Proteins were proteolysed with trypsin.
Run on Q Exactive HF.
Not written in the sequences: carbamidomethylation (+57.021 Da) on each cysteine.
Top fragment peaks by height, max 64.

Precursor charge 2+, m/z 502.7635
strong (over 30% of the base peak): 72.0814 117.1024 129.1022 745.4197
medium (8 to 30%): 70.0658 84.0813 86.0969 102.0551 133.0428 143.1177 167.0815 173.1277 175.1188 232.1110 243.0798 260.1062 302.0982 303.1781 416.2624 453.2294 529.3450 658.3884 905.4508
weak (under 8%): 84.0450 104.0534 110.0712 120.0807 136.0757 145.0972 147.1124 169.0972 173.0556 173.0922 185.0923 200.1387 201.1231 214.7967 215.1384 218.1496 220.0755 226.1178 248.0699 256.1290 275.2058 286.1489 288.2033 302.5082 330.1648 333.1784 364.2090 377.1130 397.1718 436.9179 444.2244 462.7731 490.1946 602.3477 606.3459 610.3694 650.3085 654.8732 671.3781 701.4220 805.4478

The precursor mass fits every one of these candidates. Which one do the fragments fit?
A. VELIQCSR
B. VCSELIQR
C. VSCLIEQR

B, namely VCSELIQR. Counting the matched b and y ions gives 3 for A, 9 for B and 5 for C.

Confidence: 99%
Fragment assignments: 72.08 imm(V) | 84.05 imm(E-H2O) | 86.10 imm(L/I) | 102.06 imm(E) | 133.04 imm(C(cam)) | 175.12 y1 | 220.08 internal CS-CO | 232.11 a2 | 248.07 internal CS | 260.11 b2 | 286.15 y2-NH3 | 303.18 y2 | 330.16 internal SEL | 364.21 y6-H2O^2+ | 377.11 internal CSE | 416.26 y3 | 444.22 y7-H2O^2+ | 453.23 y7^2+ | 490.19 internal CSEL | 529.35 y4 | 658.39 y5 | 745.42 y6 | 905.45 y7